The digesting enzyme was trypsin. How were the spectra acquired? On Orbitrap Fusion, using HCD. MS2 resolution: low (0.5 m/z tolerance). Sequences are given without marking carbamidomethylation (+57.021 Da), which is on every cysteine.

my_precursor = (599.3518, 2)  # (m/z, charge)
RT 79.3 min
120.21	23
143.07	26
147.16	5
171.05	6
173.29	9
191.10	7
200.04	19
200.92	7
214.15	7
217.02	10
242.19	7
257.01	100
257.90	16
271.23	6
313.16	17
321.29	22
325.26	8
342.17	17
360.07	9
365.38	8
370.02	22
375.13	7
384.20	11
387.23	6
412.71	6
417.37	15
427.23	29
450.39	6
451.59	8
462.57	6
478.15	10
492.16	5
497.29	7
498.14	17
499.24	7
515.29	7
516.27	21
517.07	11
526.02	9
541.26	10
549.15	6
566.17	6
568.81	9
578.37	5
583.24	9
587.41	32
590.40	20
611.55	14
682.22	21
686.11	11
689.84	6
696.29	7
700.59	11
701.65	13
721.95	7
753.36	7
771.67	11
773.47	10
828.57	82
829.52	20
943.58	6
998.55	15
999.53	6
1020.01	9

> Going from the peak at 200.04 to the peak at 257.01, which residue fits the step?
Difference 56.97, in line with glycine (G) (residue mass 57.02).

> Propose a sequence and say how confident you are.
#1 (+43.01)-GVGIGALAVGNVK [0.90]

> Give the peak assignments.
147.16 is y1+, 200.04 is b2+, 257.01 is b3+, 342.17 is a4+ or y3-H2O+, 360.07 is y3+, 370.02 is b4+, 417.37 is y4+, 427.23 is b5+, 498.14 is b6+, 516.27 is y5+, 587.41 is y6+, 590.40 is p-H2O++, 682.22 is b8+, 700.59 is y7+, 771.67 is y8+, 828.57 is y9+, 829.52 is y9+ isotope, 998.55 is y11+, 999.53 is y11+ isotope

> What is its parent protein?
NAD(P)-dependent methylene tetrahydromethanopterin dehydrogenase (mtdB, A0A2N9ATT2), residues 251 to 263; number of other genes with the same peptide: 1.

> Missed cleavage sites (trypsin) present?
Missed cleavages: none.

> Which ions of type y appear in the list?
y1, y3, y4, y5, y6, y7, y8, y9 and y11.